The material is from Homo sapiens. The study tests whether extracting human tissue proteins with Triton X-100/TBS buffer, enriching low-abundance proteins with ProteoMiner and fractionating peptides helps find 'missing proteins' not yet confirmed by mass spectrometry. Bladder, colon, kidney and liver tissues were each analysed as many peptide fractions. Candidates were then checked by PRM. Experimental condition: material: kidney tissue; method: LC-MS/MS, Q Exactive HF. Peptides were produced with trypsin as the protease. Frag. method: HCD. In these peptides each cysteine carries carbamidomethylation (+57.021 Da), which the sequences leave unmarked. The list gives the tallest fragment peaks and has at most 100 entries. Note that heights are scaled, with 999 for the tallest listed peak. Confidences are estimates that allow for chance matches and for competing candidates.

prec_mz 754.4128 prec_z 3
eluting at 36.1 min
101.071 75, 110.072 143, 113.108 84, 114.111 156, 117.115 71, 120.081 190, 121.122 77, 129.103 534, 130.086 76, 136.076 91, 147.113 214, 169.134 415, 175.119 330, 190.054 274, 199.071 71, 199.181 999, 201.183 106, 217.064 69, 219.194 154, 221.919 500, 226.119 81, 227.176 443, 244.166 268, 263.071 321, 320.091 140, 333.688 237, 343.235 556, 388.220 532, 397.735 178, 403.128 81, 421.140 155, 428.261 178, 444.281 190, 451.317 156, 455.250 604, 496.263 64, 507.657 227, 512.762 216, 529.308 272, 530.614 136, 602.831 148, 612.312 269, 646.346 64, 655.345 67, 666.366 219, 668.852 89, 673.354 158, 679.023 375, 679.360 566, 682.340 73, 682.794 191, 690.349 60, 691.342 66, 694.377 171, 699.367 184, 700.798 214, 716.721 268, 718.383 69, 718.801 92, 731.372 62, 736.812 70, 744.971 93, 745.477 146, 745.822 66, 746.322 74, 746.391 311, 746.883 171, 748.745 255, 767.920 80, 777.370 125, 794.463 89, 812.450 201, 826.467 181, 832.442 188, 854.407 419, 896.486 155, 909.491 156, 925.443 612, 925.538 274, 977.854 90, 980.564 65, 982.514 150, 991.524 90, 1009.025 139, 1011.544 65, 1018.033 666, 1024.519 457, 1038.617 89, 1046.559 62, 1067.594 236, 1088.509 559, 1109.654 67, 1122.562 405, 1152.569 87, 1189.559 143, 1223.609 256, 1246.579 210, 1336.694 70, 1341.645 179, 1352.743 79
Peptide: IIAGDKEVVIAQN[Deamidated]DKHTGPVR
Confidence in the match: 99%
Mods: deamidation on N13
Formula: C98H165N29O32
Precursor mass error: -0.4 ppm
Explained intensity: 42%
Cleavages seen: 17 of 20
Measured neutral mass: 2260.217 Da
Stretches of unproven order: G4-D5, G18-V20
Matched peaks: 175.12: y1 | 428.26: y4 | 529.31: y5 | 666.37: y6 | 333.69: y6²⁺ | 794.46: y7 | 397.74: y7²⁺ | 909.49: y8 | 455.25: y8²⁺ | 1024.52: y9 | 512.76: y9²⁺ | 1152.57: y10 | 1223.61: y11 | 612.31: y11²⁺ | 1336.69: y12 | 668.85: y12²⁺ | 718.38: y13²⁺ | 767.92: y14²⁺ | 832.44: y15²⁺ | 896.49: y16²⁺ | 982.51: y18²⁺ | 655.35: y18³⁺ | 1018.03: y19²⁺ | 679.02: y19³⁺ | 716.72: y20³⁺ | 227.18: b2 | 826.47: b8 | 925.54: b9 | 1038.62: b10 | 1109.65: b11 | 1352.74: b13 | 1009.03: y19-H2O²⁺ | 199.18: a2 | 101.07: immonium Q | 110.07: immonium H | 679.36: y19³⁺ 13C